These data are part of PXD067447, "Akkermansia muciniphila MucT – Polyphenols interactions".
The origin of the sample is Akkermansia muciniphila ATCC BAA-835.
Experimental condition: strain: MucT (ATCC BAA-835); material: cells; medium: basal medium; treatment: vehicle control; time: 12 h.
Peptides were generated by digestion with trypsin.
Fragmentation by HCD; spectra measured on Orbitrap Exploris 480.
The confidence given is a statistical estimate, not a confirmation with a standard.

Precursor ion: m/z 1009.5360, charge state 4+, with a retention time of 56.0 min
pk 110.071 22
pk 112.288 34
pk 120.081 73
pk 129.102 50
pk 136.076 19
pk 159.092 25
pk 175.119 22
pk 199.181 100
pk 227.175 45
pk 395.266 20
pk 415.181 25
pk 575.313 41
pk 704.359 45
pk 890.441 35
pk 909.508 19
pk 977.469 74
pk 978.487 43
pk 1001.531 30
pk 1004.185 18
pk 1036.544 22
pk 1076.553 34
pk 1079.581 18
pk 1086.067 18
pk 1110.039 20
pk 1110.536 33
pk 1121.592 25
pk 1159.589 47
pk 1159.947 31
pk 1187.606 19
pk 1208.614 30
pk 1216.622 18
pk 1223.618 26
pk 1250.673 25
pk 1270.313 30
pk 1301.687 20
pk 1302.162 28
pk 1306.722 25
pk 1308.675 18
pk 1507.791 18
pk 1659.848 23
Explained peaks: y1 +R at 175.119 | y5 at 575.313 | y6 +E at 704.359 | y7 +W at 890.441 | y8 +S at 977.469 | y9 +V at 1076.553 | y10 +F at 1223.618 | y14 at 1659.848 | y19 2+ at 1110.039 | y20 2+ +V at 1159.589 | y34 3+ at 1270.313 | b2 +II at 227.175 | b24 2+ at 1301.687 | b4-H2O at 395.266 | a2 at 199.181 | Imm-H at 110.071 | Imm-F at 120.081 | Imm-W at 159.092 | y19 2+ isotope at 1110.536
Leading candidate: IISVFPDLHAIVLDALVDNSDKPEPIFVSWESLEAR
Estimated probability: 0.90
Mods: none | Formula: C186H288N44O56 | Calculated mass: 4034.1041 Da | Explained intensity: 58% | Cleavages seen: 12 of 35 | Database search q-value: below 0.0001 | Observed mass: 4034.115 Da | Stretches of unproven order: S3-L16, D18-K22, P23-E24, P25-I26, S32-A35